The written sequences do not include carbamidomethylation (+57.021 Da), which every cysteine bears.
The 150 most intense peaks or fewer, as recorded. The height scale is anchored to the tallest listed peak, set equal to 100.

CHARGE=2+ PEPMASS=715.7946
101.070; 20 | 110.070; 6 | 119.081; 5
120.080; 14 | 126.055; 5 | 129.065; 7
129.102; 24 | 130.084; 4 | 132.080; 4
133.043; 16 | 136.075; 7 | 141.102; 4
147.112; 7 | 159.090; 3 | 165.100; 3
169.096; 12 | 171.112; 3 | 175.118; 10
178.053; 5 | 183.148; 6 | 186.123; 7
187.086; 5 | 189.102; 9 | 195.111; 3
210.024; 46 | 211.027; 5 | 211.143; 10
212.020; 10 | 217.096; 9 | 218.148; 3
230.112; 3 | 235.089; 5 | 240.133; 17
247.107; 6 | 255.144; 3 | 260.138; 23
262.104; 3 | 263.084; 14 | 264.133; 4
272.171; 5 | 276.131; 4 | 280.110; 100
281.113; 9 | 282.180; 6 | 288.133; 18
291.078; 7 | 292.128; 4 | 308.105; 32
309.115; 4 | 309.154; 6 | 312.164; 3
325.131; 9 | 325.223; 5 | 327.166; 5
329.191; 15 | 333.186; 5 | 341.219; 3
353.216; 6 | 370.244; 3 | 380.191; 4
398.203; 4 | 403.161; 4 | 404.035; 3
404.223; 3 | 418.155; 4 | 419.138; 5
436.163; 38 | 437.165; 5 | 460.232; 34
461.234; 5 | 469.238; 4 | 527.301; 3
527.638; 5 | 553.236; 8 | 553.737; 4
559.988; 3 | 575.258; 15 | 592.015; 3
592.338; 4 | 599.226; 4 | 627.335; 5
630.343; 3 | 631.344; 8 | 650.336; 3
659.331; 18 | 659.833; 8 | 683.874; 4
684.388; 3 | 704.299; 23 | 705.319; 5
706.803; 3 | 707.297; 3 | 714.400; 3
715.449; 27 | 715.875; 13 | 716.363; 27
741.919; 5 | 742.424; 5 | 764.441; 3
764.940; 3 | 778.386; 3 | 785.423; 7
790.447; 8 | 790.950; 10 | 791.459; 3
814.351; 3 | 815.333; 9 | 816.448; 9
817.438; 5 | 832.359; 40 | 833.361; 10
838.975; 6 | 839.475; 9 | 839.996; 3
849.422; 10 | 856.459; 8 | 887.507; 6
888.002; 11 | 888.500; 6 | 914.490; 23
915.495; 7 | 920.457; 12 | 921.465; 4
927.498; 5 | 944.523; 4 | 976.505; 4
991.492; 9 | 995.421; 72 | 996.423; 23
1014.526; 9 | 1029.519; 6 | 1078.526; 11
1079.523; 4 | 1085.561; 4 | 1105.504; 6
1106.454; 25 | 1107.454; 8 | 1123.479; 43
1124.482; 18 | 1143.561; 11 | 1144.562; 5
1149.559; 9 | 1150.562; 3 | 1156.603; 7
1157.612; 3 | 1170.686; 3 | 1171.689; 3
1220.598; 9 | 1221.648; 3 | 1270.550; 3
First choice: CFQYQEDMGPR
P(correct): 99%
PTMs: only the fixed ones
Formula: C60H87N17O20S2
Mass error: -0.6 ppm
Backbone bonds with an ion: 10 of 10
Source protein: Zinc finger and SCAN domain-containing protein 10 (Zscan10, Q3URR7)
Fragment assignments: 280.110 -> a2, 995.421 -> y8, 1123.479 -> y9, 832.359 -> y7, 436.163 -> b3, 460.232 -> y4, 308.105 -> b2, 1106.454 -> y9-17, 996.423 -> y8 isotope, 704.299 -> y6, 101.070 -> immonium Q, 288.133 -> y5^2+, 1124.482 -> y9 isotope, 133.043 -> a1, 329.191 -> y3, 575.258 -> y5, 120.080 -> immonium F, 833.361 -> y7 isotope, 175.118 -> y1, 281.113 -> a2 isotope, 815.333 -> y7-17, 553.236 -> y9-18^2+, 1107.454 -> y9-17 isotope, 136.075 -> immonium Y, 419.138 -> b3-17, 437.165 -> b3 isotope, 272.171 -> y2, 461.234 -> y4 isotope, 418.155 -> b3-18, 292.128 -> int. QY, 553.737 -> y9-18^2+ isotope, 599.226 -> b4, 276.131 -> int. FQ, 264.133 -> int. QY-28, 1270.550 -> y10, 814.351 -> y7-18, 312.164 -> y3-17, 255.144 -> y2-17

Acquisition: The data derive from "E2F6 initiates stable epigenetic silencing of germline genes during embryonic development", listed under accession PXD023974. Species of origin: Mus musculus. Conditions of this sample: strain: E14TG2a embryonic stem cells; material: nuclear extract; genotype: control (no tagged E2F6); treatment: anti-HA immunoprecipitation. MS instrument: Q Exactive Plus.